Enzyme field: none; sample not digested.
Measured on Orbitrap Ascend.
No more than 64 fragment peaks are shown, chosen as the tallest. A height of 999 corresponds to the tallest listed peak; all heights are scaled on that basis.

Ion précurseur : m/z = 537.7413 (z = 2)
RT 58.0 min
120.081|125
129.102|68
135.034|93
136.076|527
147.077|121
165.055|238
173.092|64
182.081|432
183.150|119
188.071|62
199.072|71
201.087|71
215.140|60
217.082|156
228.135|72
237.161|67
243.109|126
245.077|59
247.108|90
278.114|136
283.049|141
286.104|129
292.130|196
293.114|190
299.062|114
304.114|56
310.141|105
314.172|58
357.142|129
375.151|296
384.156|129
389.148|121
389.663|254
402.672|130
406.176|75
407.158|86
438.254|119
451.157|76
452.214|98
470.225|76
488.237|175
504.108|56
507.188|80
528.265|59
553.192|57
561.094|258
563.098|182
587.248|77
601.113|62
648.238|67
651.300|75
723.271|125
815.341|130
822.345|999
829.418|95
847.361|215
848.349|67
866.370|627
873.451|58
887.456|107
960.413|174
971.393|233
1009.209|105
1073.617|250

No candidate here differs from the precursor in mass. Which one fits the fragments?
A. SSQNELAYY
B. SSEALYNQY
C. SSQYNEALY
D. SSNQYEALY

B, that is, SSEALYNQY. Matched b and y ions per candidate: 1 for A, 7 for B, 1 for C and 1 for D.

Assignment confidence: 95%
Labelled peaks:
182.081 y1
310.141 y2
587.248 y4
304.114 b3
375.151 b4
488.237 b5
651.300 b6
292.130 y2-H2O
293.114 y2-NH3
406.176 y3-H2O
407.158 y3-NH3
286.104 b3-H2O
357.142 b4-H2O
470.225 b5-H2O
147.077 a2
314.172 int(EAL)
136.076 imm. Y